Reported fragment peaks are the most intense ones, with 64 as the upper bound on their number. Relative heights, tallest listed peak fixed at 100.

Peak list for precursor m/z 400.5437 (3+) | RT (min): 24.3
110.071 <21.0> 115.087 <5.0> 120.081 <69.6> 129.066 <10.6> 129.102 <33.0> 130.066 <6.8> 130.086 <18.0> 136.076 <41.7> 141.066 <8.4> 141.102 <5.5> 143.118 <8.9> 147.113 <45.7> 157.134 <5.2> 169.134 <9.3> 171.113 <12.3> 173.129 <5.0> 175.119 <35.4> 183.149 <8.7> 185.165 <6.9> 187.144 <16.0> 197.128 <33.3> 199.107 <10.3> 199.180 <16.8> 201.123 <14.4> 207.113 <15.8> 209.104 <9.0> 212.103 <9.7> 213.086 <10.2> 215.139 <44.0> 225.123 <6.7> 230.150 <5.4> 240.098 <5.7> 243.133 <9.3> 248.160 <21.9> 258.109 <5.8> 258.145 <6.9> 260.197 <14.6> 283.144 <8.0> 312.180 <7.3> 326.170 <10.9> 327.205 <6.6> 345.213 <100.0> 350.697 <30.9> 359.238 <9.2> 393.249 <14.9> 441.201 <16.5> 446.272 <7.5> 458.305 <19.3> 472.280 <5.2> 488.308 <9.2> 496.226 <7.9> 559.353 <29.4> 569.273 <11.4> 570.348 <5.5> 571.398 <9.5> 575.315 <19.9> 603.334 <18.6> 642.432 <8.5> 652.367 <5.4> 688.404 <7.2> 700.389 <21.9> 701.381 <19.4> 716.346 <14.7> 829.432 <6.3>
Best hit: DDVVAPDLDLK
Est. probability: 99%
PTMs: none | Monoisotopic mass: 1198.6081 Da | Precursor mass error: +0.9 ppm | Share of listed intensity explained: 18% | Backbone bonds with an ion: 5 of 10 | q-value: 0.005 | Organism: Homo sapiens | Measured neutral mass: 1198.609 Da | Order not fixed by the main ion series: D1-A5, L8-D9
Fragment annotation: 147.113: y(1), 260.197: y(2), 488.308: y(4), 603.334: y(5), 700.389: y(6), 350.697: y(6)^2, 129.102: y(1)-18, 130.086: y(1)-17

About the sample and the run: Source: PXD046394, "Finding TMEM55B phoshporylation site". In terms of species, the sample is from Homo sapiens. Sample conditions: strain: U2OS; material: cells; genotype: TMEM55B wild type-GFP expression (adenovirus); extract: GFP pull-down, gel band, chymotrypsin digest. These are HCD spectra acquired on Orbitrap Fusion Lumos.